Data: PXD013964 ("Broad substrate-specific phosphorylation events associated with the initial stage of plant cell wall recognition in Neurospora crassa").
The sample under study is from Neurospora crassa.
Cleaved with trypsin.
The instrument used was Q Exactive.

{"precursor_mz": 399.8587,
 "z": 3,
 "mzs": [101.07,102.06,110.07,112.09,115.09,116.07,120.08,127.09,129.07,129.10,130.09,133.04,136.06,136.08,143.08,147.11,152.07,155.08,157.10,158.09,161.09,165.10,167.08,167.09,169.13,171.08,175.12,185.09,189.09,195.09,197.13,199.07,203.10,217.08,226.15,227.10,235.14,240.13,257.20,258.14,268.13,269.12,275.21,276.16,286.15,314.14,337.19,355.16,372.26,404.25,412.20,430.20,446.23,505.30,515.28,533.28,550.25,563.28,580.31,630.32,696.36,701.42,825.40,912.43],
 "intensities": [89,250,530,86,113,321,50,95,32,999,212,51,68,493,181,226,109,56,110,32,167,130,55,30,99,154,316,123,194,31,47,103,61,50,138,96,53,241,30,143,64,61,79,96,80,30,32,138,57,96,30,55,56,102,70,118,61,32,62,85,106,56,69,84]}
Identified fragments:
- 147.11: y1 +K
- 276.16: y2 +E
- 404.25: y3 +K
- 696.36: y5 +YE
- 825.40: y6 +E
- 912.43: y7 +S
- 185.09: b2 +PS
- 129.10: y1-H2O
- 130.09: y1-NH3
- 515.28: y4-H2O
- 167.08: b2-H2O
- 268.13: b3-H2O
- 355.16: b4-H2O
- 157.10: a2
- 258.14: a3
- 550.25: internal EYEK
- 102.06: E immonium
- 136.08: Y immonium
What it could be:
1. PSTSEYEKEK [0.99]
Modifications: none | Molecular formula: C51H80N12O21 | Calculated monoisotopic mass: 1196.5561 Da | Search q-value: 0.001 | Protein: Heat shock protein 60 (hsp60, Q1K566) | Location: 379-388 | Organism: Neurospora crassa | Specificity: one end was not made by the enzyme | Order not shown by the fragments: P1-S2, Y6-E7